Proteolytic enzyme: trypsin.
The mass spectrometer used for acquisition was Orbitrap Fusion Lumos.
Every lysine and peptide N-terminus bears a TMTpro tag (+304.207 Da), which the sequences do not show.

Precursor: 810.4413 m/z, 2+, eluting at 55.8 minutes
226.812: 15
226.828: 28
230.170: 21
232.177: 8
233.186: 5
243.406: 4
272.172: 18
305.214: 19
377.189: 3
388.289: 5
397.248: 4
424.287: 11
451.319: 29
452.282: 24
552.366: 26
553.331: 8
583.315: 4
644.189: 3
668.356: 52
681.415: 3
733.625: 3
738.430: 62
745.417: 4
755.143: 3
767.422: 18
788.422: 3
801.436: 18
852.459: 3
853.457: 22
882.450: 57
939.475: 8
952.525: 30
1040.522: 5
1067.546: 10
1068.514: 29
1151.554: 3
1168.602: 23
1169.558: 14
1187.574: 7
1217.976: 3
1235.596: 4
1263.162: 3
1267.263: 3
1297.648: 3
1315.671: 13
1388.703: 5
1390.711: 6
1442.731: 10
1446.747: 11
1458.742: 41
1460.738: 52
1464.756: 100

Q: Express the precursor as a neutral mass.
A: With 1.00728 as the proton mass, (m/z − 1.00728) × 2 = 1618.868 Da.

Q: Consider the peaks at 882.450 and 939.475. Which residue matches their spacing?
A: Difference 57.025, in line with glycine (G) (residue mass 57.021).

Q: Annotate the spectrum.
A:
y4+: 738.430
b5+: 882.450
b3+: 668.356
y6+: 952.525
y1+: 451.319
b7+: 1068.514
y2+: 552.366
b1+: 452.282
y8+: 1168.602
y5+: 853.457
whole tag: 305.214
b4+: 767.422
p-H2O++: 801.436
b8+: 1169.558
a1+: 424.287
y7+: 1067.546
b6+: 939.475
b2+: 553.331
a7+: 1040.522
y3+: 681.415
b8-H2O+: 1151.554

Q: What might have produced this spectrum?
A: FTDVN[Deamidated]GETK [0.99]

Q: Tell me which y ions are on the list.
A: y1, y2, y3, y4, y5, y6, y7 and y8.